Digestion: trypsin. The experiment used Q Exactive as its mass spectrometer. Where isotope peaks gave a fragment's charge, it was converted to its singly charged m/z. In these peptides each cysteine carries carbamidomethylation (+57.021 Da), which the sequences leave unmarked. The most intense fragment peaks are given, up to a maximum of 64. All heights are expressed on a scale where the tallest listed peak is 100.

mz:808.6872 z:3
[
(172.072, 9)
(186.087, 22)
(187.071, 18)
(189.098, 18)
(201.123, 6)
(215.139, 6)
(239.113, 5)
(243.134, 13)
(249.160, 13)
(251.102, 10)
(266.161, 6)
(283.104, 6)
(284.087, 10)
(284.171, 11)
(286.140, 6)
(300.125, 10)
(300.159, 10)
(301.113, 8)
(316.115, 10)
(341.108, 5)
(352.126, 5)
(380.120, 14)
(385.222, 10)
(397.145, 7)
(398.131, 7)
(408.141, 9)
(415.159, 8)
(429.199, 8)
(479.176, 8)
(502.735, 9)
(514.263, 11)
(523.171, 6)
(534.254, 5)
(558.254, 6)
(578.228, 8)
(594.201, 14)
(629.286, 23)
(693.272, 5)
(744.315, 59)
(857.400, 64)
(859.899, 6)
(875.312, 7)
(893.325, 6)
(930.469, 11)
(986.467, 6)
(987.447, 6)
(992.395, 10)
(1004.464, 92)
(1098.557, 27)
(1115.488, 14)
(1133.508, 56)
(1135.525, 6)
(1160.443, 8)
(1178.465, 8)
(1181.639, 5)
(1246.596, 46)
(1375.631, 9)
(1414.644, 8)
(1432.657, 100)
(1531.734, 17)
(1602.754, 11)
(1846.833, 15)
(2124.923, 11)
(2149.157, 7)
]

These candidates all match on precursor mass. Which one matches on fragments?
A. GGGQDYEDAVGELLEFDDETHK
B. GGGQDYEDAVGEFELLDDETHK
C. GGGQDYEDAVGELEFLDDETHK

C, GGGQDYEDAVGELEFLDDETHK.

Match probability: 99%
Interpreted peaks:
172.072: b3
186.087: int GQ
187.071: int DA
215.139: int EL-CO
239.113: int TH
243.134: int EL
266.161: y2-H2O
283.104: b4-NH3
284.171: y2
286.140: int DAV
300.125: b4
301.113: int GQD
316.115: int EDA
385.222: y3
397.145: b5-H2O
398.131: b5-NH3
408.141: int DYE
415.159: b5
429.199: y7^2
479.176: int YEDA
502.735: y8^2
514.263: y4
558.254: y9-H2O^2
578.228: b6
629.286: y5
744.315: y6
857.400: y7
875.312: b9-H2O
893.325: b9
986.467: y8-H2O
987.447: y8-NH3
992.395: b10
1004.464: y8
1115.488: y9-H2O
1133.508: y9
1160.443: b12-H2O
1178.465: b12
1246.596: y10
1375.631: y11
1414.644: y12-H2O
1432.657: y12
1531.734: y13
1602.754: y14
1846.833: y16
2124.923: y18